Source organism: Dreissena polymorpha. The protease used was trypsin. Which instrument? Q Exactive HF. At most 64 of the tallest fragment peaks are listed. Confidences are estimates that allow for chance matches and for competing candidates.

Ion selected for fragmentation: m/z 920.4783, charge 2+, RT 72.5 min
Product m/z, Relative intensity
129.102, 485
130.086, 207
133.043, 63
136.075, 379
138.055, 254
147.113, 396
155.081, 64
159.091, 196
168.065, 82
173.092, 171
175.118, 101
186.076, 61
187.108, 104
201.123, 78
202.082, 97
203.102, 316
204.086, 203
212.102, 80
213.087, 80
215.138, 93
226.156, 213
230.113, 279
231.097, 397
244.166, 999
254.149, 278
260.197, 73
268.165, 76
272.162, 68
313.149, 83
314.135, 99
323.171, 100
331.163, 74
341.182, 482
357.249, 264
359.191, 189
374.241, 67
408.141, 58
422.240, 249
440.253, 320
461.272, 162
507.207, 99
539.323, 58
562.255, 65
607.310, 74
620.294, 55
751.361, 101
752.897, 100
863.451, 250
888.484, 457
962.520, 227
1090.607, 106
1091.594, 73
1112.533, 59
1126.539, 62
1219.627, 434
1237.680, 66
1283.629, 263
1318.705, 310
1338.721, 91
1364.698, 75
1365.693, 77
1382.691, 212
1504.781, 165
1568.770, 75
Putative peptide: ATVSVVGDIM(ox)GPTLSNLK and a sodium ion in place of a proton (+21.982 Da), position not fixed by the fragments, fairly high, 90%
From protein: Alpha-2-macroglobulin (DPMN_107739, A0A9D4K7I7) | Location: 1091-1108 | Organism: Dreissena polymorpha | Measured neutral mass: 1838.942 Da
Fragment matches:
129.102	y1-H2O
130.086	y1-NH3
147.113	y1
155.081	b2-H2O
173.092	b2
244.166	a3
254.149	b3-H2O
260.197	y2
272.162	b3
341.182	b4-H2O
359.191	b4
374.241	y3
440.253	b5-H2O
461.272	y4
539.323	b6-H2O
751.361	b8
888.484	precursor-CH4SO++
1219.627	y12-CH4SO
1283.629	y12
1318.705	y13-CH4SO
1364.698	y13-H2O
1365.693	y13-H2O M+1
1382.691	y13